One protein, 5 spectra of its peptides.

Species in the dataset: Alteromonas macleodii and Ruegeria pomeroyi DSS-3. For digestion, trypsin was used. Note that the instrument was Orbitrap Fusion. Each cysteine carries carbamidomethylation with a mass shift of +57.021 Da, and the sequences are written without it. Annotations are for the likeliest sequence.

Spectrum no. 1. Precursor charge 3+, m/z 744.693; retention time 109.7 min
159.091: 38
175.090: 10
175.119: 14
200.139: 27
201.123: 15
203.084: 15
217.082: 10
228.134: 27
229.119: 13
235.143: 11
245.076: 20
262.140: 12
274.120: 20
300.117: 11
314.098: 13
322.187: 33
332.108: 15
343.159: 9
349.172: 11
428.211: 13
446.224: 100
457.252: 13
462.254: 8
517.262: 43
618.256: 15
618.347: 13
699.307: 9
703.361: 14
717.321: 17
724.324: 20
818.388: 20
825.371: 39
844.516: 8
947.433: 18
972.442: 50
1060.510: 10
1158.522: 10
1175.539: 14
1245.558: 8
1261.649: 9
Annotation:
y(3)(2+): 175.090
internal LD-CO: 201.123
b(2): 203.084
internal ED-CO: 217.082
internal LD: 229.119
internal ED: 245.076
y(2): 262.140
b(3): 274.120
internal PSD: 300.117
internal EDS-H2O: 314.098
internal EDS: 332.108
internal NLD: 343.159
y(3): 349.172
y(4)-H2O: 428.211
y(4): 446.224
y(5): 517.262
b(7): 618.256
b(8)-H2O: 699.307
y(7): 703.361
b(8): 717.321
y(8): 818.388
y(9): 947.433
y(10): 1060.510
y(11)-NH3: 1158.522
y(11): 1175.539
Proposed peptide: MAASAADVINLDLEDSVAPSDK
Reliability: 99%
Alternative assignments: -
Looks chimeric with: NLCQELLGVDISK/2 at m/z 744.89, with b(2) 228.134, y(4) 462.254, y(6) 618.347, y(8) 844.516, y(11) 1261.649

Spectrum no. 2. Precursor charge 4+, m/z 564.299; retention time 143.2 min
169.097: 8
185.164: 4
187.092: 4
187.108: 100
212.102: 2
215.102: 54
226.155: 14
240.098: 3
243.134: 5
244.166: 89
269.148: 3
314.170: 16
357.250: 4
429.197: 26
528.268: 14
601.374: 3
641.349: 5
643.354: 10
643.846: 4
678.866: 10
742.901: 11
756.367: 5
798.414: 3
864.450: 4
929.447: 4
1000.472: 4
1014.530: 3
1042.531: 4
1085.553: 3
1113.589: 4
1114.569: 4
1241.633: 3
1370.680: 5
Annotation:
a(2): 187.108
b(2): 215.102
y(2)-H2O: 226.155
internal LE: 243.134
y(2): 244.166
b(3): 314.170
y(3): 357.250
b(4): 429.197
b(5): 528.268
y(5): 601.374
b(6): 641.349
y(11)(2+): 643.354
y(12)(2+): 678.866
y(13)(2+): 742.901
y(14)-H2O(2+): 798.414
Proposed peptide: DVVDVLEQAGDRLDQIMIPK
Reliability: 99%
Alternative assignments: -

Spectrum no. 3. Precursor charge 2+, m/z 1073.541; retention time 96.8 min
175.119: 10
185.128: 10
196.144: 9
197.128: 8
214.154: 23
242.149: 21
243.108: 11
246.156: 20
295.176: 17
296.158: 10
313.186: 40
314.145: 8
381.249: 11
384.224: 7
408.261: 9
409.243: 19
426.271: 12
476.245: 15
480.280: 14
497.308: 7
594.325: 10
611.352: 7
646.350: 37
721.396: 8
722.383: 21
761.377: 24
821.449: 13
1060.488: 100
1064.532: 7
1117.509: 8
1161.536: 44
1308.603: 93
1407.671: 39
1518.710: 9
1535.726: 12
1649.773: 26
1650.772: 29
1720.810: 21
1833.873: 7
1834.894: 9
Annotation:
y(1): 175.119
internal IA: 185.128
a(2): 214.154
b(2): 242.149
internal NQ: 243.108
y(2): 246.156
b(3)-H2O: 295.176
b(3)-NH3: 296.158
b(3): 313.186
internal ANQ: 314.145
b(4)-H2O: 408.261
b(4)-NH3: 409.243
b(4): 426.271
y(4): 476.245
b(5)-NH3: 480.280
b(5): 497.308
b(6)-NH3: 594.325
b(6): 611.352
y(6): 646.350
b(7)-H2O: 721.396
b(7)-NH3: 722.383
y(7): 761.377
b(8)-NH3: 821.449
y(10): 1060.488
p-H2O(2+): 1064.532
y(11): 1161.536
y(12): 1308.603
y(13): 1407.671
y(14)-NH3: 1518.710
y(14): 1535.726
y(15): 1649.773
y(15) iso1: 1650.772
y(16): 1720.810
Proposed peptide: QIALANQVFTPSDDAVTEAR
Reliability: 99%
Alternative assignments: -

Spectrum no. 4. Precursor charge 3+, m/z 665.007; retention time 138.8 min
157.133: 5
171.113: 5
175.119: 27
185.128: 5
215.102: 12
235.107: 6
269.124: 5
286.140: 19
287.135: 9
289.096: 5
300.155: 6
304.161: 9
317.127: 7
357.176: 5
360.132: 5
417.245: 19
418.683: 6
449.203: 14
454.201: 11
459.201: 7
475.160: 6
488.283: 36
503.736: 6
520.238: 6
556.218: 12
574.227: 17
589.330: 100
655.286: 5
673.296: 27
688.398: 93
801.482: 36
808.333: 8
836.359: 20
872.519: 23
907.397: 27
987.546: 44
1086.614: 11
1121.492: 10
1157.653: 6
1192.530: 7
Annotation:
internal AL-CO: 157.133
internal AV: 171.113
y(1): 175.119
internal AL: 185.128
internal DV: 215.102
internal YA: 235.107
internal ADV: 286.140
y(2)-NH3: 287.135
internal GCA: 289.096
internal DAL: 300.155
y(2): 304.161
b(3): 317.127
internal AADV: 357.176
internal GCAA: 360.132
y(3): 417.245
internal ADVY: 449.203
b(5): 459.201
y(4): 488.283
b(6)-H2O: 556.218
b(6): 574.227
y(5): 589.330
b(7)-H2O: 655.286
b(7): 673.296
y(6): 688.398
y(7): 801.482
b(8): 836.359
y(8): 872.519
b(9): 907.397
y(9): 987.546
y(10): 1086.614
b(11): 1121.492
y(11): 1157.653
b(12): 1192.530
Proposed peptide: VGCAADVYAVDALVTAIER
Reliability: 99%
Alternative assignments: -

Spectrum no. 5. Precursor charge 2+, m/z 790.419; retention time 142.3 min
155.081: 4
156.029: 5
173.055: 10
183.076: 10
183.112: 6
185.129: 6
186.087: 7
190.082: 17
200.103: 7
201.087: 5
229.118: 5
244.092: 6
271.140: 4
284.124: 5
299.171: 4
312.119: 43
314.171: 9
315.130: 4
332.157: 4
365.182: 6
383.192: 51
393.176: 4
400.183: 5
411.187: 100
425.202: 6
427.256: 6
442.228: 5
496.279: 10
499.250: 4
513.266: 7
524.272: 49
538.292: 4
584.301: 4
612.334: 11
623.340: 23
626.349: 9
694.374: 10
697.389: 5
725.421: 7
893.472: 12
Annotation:
a(2): 155.081
y(2)-NH3: 173.055
b(2): 183.076
internal IA: 185.129
internal AN: 186.087
y(2): 190.082
internal AQ: 200.103
internal AE: 201.087
internal EV: 229.118
y(3)-NH3: 244.092
internal AQA: 271.140
a(3): 284.124
internal VAQ: 299.171
b(3): 312.119
internal AEL: 314.171
y(4)-NH3: 315.130
y(4): 332.157
a(4): 383.192
b(4)-H2O: 393.176
internal AQAE: 400.183
b(4): 411.187
internal AELI: 427.256
internal QAEL: 442.228
a(5): 496.279
b(5): 524.272
b(6): 623.340
b(7): 694.374
b(9): 893.472
Proposed peptide: [Gln->pyro-Glu]-QAEVIVAQAELIAANG
Reliability: 99%
Alternative assignments: -

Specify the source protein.
L-malyl-CoA/beta-methylmalyl-CoA lyase (mclA, Q5LMF5, Ruegeria pomeroyi).

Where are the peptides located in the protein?
MAASAADVINLDLEDSVAPSDK (31-52), DVVDVLEQAGDRLDQIMIPK (88-107), VGCAADVYAVDALVTAIER (108-126), QIALANQVFTPSDDAVTEAR (255-274), QAEVIVAQAELIAANG (305-320).

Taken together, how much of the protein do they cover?
A total of 97 of 320 residues (30%).